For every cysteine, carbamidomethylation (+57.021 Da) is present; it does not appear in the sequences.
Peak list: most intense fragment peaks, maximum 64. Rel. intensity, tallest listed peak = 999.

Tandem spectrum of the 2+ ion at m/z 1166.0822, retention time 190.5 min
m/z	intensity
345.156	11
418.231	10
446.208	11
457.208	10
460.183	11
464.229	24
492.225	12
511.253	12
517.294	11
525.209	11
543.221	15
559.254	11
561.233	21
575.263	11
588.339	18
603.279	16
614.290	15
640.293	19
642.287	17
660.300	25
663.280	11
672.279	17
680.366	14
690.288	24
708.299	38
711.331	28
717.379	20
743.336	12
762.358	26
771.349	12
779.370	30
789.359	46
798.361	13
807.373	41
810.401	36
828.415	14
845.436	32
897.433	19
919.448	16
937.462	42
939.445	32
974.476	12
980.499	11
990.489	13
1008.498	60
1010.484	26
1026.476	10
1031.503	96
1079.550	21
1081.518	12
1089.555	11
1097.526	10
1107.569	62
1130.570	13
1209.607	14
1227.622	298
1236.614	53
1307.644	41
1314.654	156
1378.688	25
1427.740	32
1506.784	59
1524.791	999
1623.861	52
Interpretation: FTGWTDVPLSPVGEQEAVEAAK
Probability: 0.99
Calculated monoisotopic mass: 2330.1430 Da
Ion assignments: 418.231 = y4, 517.294 = y5, 588.339 = y6, 717.379 = y7, 845.436 = y8, 974.476 = y9, 1031.503 = y10, 1130.570 = y11, 1227.622 = y12, 1314.654 = y13, 1427.740 = y14, 1524.791 = y15, 1623.861 = y16, 492.225 = b4, 708.299 = b6, 807.373 = b7, 828.415 = y8-NH3, 1209.607 = y12-H2O, 1506.784 = y15-H2O, 575.263 = b5-H2O, 690.288 = b6-H2O, 789.359 = b7-H2O, 464.229 = a4, 779.370 = a7, 345.156 = int. TGW, 460.183 = int. GWTD, 511.253 = int. PVGEQ, 640.293 = int. PVGEQE

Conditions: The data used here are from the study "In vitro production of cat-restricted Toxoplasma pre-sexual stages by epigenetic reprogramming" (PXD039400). Species listed for the study: Homo sapiens and Toxoplasma gondii RH. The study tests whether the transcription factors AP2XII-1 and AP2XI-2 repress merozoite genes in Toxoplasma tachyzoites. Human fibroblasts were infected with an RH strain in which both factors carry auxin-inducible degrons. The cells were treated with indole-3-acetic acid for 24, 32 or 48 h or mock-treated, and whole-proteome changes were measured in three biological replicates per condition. Cleaved with trypsin. Spectra from Q Exactive HF.